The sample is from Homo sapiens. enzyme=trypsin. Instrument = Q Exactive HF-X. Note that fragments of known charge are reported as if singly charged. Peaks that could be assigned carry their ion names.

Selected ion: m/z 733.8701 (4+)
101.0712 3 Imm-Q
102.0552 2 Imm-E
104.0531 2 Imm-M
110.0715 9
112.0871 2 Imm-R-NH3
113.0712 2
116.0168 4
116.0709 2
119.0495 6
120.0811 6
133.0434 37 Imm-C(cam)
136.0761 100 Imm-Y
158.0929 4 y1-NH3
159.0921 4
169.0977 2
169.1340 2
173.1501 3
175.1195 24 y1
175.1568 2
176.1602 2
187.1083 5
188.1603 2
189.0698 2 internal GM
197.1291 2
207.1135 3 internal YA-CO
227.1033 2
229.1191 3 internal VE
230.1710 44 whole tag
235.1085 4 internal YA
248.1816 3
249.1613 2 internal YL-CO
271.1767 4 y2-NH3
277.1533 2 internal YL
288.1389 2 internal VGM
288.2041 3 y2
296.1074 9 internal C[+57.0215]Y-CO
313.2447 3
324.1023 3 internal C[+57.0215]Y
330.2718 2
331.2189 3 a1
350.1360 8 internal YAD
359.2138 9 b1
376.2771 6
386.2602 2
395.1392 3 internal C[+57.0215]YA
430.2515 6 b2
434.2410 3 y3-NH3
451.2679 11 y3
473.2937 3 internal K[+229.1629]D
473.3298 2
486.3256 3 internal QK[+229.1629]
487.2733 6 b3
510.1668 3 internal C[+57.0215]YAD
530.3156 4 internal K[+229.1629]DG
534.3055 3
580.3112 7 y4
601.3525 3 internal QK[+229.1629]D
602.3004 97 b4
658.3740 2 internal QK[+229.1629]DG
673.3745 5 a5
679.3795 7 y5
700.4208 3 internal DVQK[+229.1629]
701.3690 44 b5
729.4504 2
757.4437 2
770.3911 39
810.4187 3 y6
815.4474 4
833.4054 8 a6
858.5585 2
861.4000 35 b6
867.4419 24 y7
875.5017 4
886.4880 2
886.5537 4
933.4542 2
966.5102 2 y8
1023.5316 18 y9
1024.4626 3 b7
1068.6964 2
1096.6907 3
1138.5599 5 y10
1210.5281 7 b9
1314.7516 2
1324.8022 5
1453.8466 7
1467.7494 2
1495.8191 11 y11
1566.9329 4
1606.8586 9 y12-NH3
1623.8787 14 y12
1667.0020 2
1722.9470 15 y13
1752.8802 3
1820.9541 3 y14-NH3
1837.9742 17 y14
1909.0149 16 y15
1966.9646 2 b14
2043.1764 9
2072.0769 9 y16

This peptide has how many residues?
Peptide length = 22 residues.

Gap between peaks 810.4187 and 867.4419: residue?
gap=57.0232; residue=glycine (G); residue mass=57.0215

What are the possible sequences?
[+229.1629]-EAGDVC[+57.0215]YADVQK[+229.1629]DGVGMVEYLR
Confidence in the match: 99%

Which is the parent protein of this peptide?
Serine/arginine-rich splicing factor 9 (SRSF9, Q13242), residues 133 to 154.